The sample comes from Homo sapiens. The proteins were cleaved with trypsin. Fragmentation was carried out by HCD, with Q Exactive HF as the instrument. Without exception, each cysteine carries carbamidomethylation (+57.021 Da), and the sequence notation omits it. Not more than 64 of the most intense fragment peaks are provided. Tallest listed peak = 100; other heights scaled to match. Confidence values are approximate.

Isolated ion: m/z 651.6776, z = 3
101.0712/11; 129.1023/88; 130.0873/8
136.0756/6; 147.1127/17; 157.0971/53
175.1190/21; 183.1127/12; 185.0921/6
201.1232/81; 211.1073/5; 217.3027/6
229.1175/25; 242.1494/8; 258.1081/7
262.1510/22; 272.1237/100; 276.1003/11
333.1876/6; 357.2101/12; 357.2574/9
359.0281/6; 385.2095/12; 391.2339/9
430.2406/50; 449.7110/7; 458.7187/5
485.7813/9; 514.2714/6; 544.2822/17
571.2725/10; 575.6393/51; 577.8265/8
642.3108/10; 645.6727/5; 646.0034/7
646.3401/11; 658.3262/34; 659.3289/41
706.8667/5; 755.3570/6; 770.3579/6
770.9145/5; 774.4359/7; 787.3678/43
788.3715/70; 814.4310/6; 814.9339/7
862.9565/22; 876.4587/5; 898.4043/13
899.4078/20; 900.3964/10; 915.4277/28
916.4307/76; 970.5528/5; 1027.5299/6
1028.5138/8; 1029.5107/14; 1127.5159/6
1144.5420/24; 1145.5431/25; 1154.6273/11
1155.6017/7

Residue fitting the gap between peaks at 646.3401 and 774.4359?
The spacing comes out at 128.0958. That corresponds to lysine (K), residue mass 128.0950.

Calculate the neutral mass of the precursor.
It is 1952.011 Da, since (m/z − 1.00728) × 3 gives that value.

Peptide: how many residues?
Number of residues: 18.

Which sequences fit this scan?
EVPSKEEPSPVKAEVAEK [very high]

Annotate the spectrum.
129.1023 y1-H2O | 130.0873 y1-NH3 | 147.1127 y1 | 201.1232 a2 | 211.1073 b2-H2O | 229.1175 b2 | 485.7813 y9^2 | 571.2725 PSKEE internal | 575.6393 y16^3 | 577.8265 y11^2 | 645.6727 parent-H2O^3 | 646.0034 parent-NH3^3 | 646.3401 y6 | 706.8667 y13^2 | 770.9145 y14^2 | 774.4359 y7 | 814.4310 y15^2 | 814.9339 y15^2 M+1 | 862.9565 y16^2 | 970.5528 y9
Further peaks fit a co-eluting peptide: GVDLQENNPASR (2+), giving 157.0971 b2 | 175.1190 y1 | 262.1510 y2 | 272.1237 b3 | 333.1876 y3 | 385.2095 b4 | 430.2406 y4 | 544.2822 y5 | 642.3108 b6 | 658.3262 y6 | 787.3678 y7 | 915.4277 y8 | 1028.5138 y9